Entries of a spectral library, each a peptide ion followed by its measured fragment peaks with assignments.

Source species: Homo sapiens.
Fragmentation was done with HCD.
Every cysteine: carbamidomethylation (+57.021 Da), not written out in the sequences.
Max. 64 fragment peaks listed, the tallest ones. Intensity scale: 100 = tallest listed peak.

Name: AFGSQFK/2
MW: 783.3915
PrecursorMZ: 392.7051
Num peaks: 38
120.082 100 Imm-F
127.051 1
129.067 3
129.103 7 y1-H2O+
130.087 3 y1-NH3+
147.114 5 y1+
149.024 7
177.104 1 int FG-CO
191.119 70 a2+
205.099 2 int FG
216.100 2 int SQ
219.114 8 b2+
230.131 1
231.116 1
231.151 1
248.141 1 a3+
255.111 5 int GSQ-H2O
258.126 1 b3-H2O+
273.121 10 int GSQ
276.137 2 b3+
276.173 4 y2-H2O+
294.183 21 y2+
357.153 1
374.185 1
375.169 1
402.179 2
404.232 3 y3-H2O+
405.216 6 y3-NH3+
420.191 6 int FGSQ
422.241 2 y3+
460.293 1
509.276 7 y4+
513.248 2
530.276 2
531.260 3
548.287 13 y5-H2O+
566.297 65 y5+
713.366 6 y6+
Estimated confidence: very high, 99%

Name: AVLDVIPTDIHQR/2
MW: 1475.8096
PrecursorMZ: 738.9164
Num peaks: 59
110.073 8 Imm-H
120.082 3
129.104 4
130.088 2
136.078 5
143.119 8 a2+
147.114 3
171.115 13 b2+
175.120 2 y1+
213.162 1 int VL
215.105 1 int DV
225.101 5
225.163 1
229.121 2 int LD
239.178 2
282.183 1
284.200 5 b3+
286.144 3
303.180 1 y2+
310.179 4
328.191 14 int VLD
353.222 2
381.219 1 b4-H2O+
385.212 7
399.228 28 b4+
423.262 1
433.733 7 y7++
440.239 3 y3+
441.275 1 int LDVI
470.301 8 a5+
480.286 2 b5-H2O+
493.219 2
498.297 17 b5+
505.811 2
512.314 3
546.294 2
553.327 13 y4+
566.361 2
570.335 1
611.380 2 b6+
647.344 6
654.361 3
721.373 2
730.375 4
746.410 2
768.437 3
769.400 4 y6+
848.445 3 y7-H2O+
849.442 4
866.457 100 y7+
925.519 2
962.515 1 y8-NH3+
979.542 23 y8+
1038.609 2
1048.516 2
1070.548 2
1078.615 7 y9+
1193.645 8 y10+
1306.726 3 y11+
Estimated confidence: very high, 99%

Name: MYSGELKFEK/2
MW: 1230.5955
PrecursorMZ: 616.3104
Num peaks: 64
110.073 15
120.082 4 Imm-F
121.066 2
129.067 2
129.104 22 y1-H2O+
130.087 7 y1-NH3+
136.077 32 Imm-Y
145.062 3 int SG
146.063 4
147.077 2
147.114 11 y1+
148.077 11
178.136 3
195.089 16
199.182 7
213.995 4
222.097 44
242.188 7 int LK
243.135 3 int EL
251.105 4 int YS
258.147 3 y2-H2O+
267.118 100 a2+
274.105 12 int SGE
284.012 3
295.114 12 b2+
300.158 2 int GEL
315.043 2
356.240 4
359.192 3
382.148 4 b3+
387.192 10 int SGEL
419.268 3
423.226 14 y3+
427.176 12
432.227 2
432.310 7
460.254 2 y8-H2O++
466.280 8
469.258 4 y8++
485.202 3
495.239 7
496.242 10
515.287 3
550.790 4 y9++
551.316 9 y4+
569.288 9
570.293 16
579.274 2
580.276 7
597.280 7
598.286 18
607.298 2 p-H2O++
644.352 6
647.375 4 y5-NH3+
662.357 12
664.409 16 y5+
704.368 3
760.457 3
791.403 11
850.470 13 y7+
919.504 3 y8-H2O+
937.509 57 y8+
939.500 2
1100.572 11 y9+
Estimated confidence: very high, 99%

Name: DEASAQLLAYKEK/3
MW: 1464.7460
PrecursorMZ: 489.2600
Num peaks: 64
110.071 24
120.081 32
129.102 100 y1-H2O+
130.065 27
130.086 17 y1-NH3+
131.081 13
133.043 8
133.086 14
136.075 27 Imm-Y
147.112 23 y1+
156.076 9
157.060 6
159.076 16
159.091 22
175.118 20
181.060 32
185.092 7
187.144 23
199.071 20
200.102 15
201.123 8
207.111 9
212.104 8
216.133 8
217.081 67 a2+
234.144 44
240.134 6
245.076 41 b2+
258.144 6 y2-H2O+
262.151 6
274.662 10
275.080 14
275.206 12
276.154 9 y2+
284.136 6
287.134 11 int SAQ
292.104 10
292.164 9
307.114 13
310.113 28
347.055 6
349.171 19
358.171 7 int ASAQ
374.277 6
381.186 7
390.106 13
404.250 9 y3+
409.181 13
451.268 8
461.237 13
466.196 9
496.239 8
532.306 6 y9++
548.318 29
567.319 13 y4+
575.826 6 y10++
583.269 10
611.343 6 y11++
611.834 8
620.343 21 y5-H2O+
638.347 28 y5+
737.311 5
751.433 19 y6+
864.517 16 y7+
Estimated confidence: high, 90%

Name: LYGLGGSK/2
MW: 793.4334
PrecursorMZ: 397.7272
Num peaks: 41
110.073 3
119.051 3
120.082 8
129.104 24 y1-H2O+
130.088 4 y1-NH3+
136.077 100 Imm-Y
143.119 2
146.785 1
147.114 12 y1+
173.131 3
175.121 5
188.293 2
192.151 3
200.142 2
202.085 2 int GGS
216.137 9 y2-H2O+
234.147 16 y2+
249.162 70 a2+
277.159 4 b2+
288.205 16
291.168 13 y3+
292.176 2
295.015 9
297.157 2
305.995 15
312.169 3
326.186 2
344.195 3
348.191 39 y4+
354.179 2
431.839 9
461.275 8 y5+
483.262 4
500.287 7 y6-H2O+
507.225 3
518.299 99 y6+
520.309 3
612.443 2
647.372 2
675.511 2
681.363 31 y7+
Estimated confidence: very high, 99%